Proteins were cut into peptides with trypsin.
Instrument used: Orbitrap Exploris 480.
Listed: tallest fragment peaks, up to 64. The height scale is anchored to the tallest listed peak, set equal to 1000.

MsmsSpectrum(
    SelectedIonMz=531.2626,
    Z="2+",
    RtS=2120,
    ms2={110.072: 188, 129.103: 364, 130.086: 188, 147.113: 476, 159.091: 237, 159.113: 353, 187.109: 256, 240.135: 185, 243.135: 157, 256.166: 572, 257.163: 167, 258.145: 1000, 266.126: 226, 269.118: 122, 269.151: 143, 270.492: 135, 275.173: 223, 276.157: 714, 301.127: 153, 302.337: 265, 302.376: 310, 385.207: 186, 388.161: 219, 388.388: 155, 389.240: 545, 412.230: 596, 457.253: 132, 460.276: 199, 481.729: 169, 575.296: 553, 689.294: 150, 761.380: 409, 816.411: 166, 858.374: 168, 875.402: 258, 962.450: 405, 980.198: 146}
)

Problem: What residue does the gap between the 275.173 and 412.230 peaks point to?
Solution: Difference 137.057, in line with histidine (H) (residue mass 137.059).

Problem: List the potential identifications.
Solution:
1. VSNWYHQK	99%

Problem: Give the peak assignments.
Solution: 258.145: y2-NH3; 412.230: y3; 575.296: y4; 147.113: y1; 761.380: y5; 962.450: y7; 129.103: y1-H2O; 159.113: a2; 187.109: b2; 159.091: immonium W; 266.126: int(HQ); 275.173: y2; 388.161: int(SNW); 110.072: immonium H; 130.086: y1-NH3; 481.729: y7++; 257.163: y2-H2O

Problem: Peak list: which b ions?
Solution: b2.